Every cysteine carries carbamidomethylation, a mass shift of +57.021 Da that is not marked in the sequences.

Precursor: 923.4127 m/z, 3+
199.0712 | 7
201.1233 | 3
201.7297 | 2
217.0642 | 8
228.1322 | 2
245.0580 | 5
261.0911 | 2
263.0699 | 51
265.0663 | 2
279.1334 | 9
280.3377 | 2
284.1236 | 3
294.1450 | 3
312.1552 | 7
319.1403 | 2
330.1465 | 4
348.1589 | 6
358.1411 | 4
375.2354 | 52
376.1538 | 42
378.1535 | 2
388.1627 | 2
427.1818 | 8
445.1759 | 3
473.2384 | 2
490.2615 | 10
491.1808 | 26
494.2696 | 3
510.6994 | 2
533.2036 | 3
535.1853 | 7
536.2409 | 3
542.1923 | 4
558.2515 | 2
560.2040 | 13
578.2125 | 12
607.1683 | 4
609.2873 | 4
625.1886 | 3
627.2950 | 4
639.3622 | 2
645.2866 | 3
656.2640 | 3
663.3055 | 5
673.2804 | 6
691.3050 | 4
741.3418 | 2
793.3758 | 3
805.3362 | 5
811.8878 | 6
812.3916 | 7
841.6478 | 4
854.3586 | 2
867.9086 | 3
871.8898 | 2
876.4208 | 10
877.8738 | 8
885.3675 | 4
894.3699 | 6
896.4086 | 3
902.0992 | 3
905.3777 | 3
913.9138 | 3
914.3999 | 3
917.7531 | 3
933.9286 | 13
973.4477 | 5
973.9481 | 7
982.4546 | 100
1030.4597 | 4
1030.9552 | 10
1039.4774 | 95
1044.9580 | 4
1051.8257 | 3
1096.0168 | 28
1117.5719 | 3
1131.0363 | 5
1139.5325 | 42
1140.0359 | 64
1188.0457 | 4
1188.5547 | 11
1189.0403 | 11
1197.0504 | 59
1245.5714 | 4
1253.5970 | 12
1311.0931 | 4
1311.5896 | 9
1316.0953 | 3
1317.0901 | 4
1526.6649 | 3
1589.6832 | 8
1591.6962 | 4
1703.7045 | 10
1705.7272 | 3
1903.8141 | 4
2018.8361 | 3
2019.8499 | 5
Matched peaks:
| m/z | ion |
|---|---|
| 375.24 | y3+ |
| 490.26 | y4+ |
| 494.27 | y8++ |
| 811.89 | y13++ |
| 876.42 | y14++ |
| 933.93 | y15++ |
| 982.45 | y16++ |
| 1039.48 | y17++ |
| 1096.02 | y18++ |
| 1139.53 | y19++ |
| 1197.05 | y20++ |
| 1253.60 | y21++ |
| 1311.09 | y22++ |
| 263.07 | b2+ |
| 376.15 | b3+ |
| 491.18 | b4+ |
| 578.21 | b5+ |
| 805.34 | b7+ |
| 473.24 | y4-NH3+ |
| 1117.57 | y9-NH3+ |
| 867.91 | y14-NH3++ |
| 973.45 | y16-H2O++ |
| 973.95 | y16-NH3++ |
| 1030.46 | y17-H2O++ |
| 1030.96 | y17-NH3++ |
| 1188.05 | y20-H2O++ |
| 199.07 | b2-CH4SO+ |
| 245.06 | b2-H2O+ |
| 312.16 | b3-CH4SO+ |
| 358.14 | b3-H2O+ |
| 427.18 | b4-CH4SO+ |
| 560.20 | b5-H2O+ |
| 627.30 | b6-CH4SO+ |
| 673.28 | b6-H2O+ |
| 741.34 | b7-CH4SO+ |
| 885.37 | b8-NH3+ |
| 348.16 | a3+ |
| 201.12 | int. SI |
| 228.13 | int. IN |
| 812.39 | y13++ isotope |
| 1140.04 | y19++ isotope |
| 1311.59 | y22++ isotope |
Candidate: M[+15.9949]DLDSINPDETEEEFQNRVN[+0.9840]SIR
Confidence in the match: near certain
Lower-ranked matches: nothing close
Modified residues: oxidation on M1 and deamidation on N20
Precursor error: -2.9 ppm
Intensity explained: 77%
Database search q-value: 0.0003
Protein match: 5'-3' exoribonuclease 1 (XRN1, P22147)
Neutral mass: 2767.216 Da
Order not fixed by the main ion series: T11-F15, Q16-V19, S21-R23

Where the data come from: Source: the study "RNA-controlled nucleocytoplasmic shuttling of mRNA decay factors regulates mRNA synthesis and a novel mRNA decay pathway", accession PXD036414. Organism: Saccharomyces cerevisiae. Proteins were digested with trypsin. Recorded with HCD fragmentation (instrument: Q Exactive).